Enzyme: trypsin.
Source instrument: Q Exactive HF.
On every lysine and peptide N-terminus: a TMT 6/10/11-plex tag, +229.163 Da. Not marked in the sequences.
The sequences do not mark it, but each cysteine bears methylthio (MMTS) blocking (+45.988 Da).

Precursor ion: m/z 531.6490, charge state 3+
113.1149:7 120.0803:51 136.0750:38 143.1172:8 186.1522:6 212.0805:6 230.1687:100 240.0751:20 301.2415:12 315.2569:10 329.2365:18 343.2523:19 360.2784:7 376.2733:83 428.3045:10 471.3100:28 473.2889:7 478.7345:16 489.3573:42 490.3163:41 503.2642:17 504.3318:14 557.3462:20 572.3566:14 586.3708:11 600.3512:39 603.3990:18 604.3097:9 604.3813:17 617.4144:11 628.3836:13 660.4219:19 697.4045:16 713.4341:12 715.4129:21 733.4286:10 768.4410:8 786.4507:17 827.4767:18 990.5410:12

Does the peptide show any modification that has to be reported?
No, nothing to report.

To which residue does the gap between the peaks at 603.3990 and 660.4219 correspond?
gap=57.0229; residue=glycine (G); residue mass=57.0215

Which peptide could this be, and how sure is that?
1. VVEASAFGINK (confidence 99%)

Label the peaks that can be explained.
120.0803  Imm-F
230.1687  tag ion
301.2415  a(1)
329.2365  b(1)
376.2733  y(1)
428.3045  b(2)
473.2889  y(2)-NH3
490.3163  y(2)
557.3462  b(3)
586.3708  y(3)-NH3
603.3990  y(3)
628.3836  b(4)
660.4219  y(4)
697.4045  b(5)-H2O
715.4129  b(5)
768.4410  b(6)-H2O
786.4507  b(6)
990.5410  b(8)

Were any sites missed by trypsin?
No, none.

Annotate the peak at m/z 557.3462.
m/z 557.3462 is labelled b(3), which refers to the first 3 residues (VVE), charge 1+.

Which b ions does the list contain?
b1, b2, b3, b4, b5, b6 and b8.

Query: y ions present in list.
y1, y2, y3 and y4.